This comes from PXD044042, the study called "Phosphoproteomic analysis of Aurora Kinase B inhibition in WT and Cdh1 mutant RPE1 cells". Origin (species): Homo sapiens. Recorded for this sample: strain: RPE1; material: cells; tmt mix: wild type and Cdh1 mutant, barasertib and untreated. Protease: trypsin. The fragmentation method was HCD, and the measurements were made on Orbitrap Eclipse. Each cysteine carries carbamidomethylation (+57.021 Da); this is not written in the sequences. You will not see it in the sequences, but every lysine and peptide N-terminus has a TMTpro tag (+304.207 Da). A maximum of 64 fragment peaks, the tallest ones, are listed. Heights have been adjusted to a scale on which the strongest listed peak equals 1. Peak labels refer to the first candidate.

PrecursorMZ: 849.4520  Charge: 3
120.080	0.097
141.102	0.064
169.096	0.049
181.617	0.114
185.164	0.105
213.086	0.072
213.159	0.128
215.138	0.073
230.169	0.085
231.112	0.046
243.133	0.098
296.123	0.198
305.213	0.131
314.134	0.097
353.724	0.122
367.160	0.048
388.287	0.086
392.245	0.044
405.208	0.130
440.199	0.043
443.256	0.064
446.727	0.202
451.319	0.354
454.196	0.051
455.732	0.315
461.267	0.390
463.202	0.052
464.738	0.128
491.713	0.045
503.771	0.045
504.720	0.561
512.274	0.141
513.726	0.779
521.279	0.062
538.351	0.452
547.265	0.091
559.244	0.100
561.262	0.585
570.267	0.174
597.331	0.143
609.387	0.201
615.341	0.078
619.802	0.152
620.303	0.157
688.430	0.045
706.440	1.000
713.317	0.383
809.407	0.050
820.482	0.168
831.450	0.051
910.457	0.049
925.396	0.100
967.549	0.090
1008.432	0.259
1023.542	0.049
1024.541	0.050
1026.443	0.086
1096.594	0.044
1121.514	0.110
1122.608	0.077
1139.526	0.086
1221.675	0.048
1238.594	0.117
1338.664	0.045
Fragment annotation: 451.32: y1, 538.35: y2, 609.39: y3, 706.44: y4, 353.72: y4(2+), 820.48: y5, 967.55: y6, 1096.59: y7, 392.25: b1, 559.24: b2, 713.32: b4, 925.40: b6, 1026.44: b7, 1139.53: b8, 1238.59: b9, 688.43: y4-H2O, 461.27: b2-H3PO4, 615.34: b4-H3PO4, 1008.43: b7-H2O, 1121.51: b8-H2O, 141.10: int. PA-CO, 169.10: int. PA, 185.16: int. LV-CO, 213.09: int. PD, 213.16: int. LV, 215.14: int. TL, 243.13: int. LE, 296.12: int. PDT-H2O, 314.13: int. PDT, 367.16: int. PGPD, 120.08: imm F, 305.21: tag ion
Best match: SS[Phospho]PGPDTLVVLEFNPASK
Confidence in the match: almost certain, 99%
Mods: phosphorylation on S2; Intensity explained: 54%; Bond coverage: 14 of 17; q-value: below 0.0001; Protein's organism: Homo sapiens; Precursor neutral mass: 2545.334 Da; Residues whose order the peaks leave open: P3-G4, P5-D6, V10-L11